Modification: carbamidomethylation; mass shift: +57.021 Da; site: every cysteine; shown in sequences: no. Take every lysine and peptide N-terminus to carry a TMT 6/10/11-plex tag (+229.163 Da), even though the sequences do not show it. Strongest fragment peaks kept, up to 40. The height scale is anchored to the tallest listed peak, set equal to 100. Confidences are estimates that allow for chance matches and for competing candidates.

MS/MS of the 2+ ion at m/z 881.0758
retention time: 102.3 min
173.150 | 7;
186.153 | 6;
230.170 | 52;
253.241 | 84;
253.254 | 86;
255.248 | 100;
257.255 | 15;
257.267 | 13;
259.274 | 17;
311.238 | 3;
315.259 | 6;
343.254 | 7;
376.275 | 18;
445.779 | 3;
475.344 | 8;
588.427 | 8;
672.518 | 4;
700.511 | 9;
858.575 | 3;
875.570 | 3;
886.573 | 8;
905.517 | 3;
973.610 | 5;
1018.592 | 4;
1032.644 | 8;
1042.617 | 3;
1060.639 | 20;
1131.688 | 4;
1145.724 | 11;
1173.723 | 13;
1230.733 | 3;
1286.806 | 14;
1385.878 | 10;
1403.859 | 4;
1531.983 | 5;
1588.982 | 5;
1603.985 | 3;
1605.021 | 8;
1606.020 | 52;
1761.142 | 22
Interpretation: LKGESSILVK (confidence 0.99)
Modifications: only the fixed ones
Chemical formula: C72[13C]12H148N15[15N]3O21
Theoretical neutral mass: 1760.1380 Da
Mass error: -0.5 ppm
Intensity explained: 35%
Cleavages seen: 8 of 9
Source protein: Vitellogenin domain-containing protein (MGAL_10B068583, A0A8B6DJL7)
Measured neutral mass: 1760.137 Da
Ions assigned: intact tag 230.170, a_1 315.259, b_1 343.254, y_1 376.275, y_2 475.344, y_3 588.427, a_2 672.518, b_2 700.511, a_4 858.575, y_6 875.570, b_4 886.573, b_5 973.610, a_6 1032.644, b_6 1060.639, a_7 1145.724, b_7 1173.723, b_8 1286.806, b_9 1385.878, prec 1761.142

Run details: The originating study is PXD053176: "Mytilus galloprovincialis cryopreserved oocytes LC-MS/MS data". The sample originates from Mytilus galloprovincialis. Digest: trypsin. These spectra were measured on LTQ Orbitrap Elite.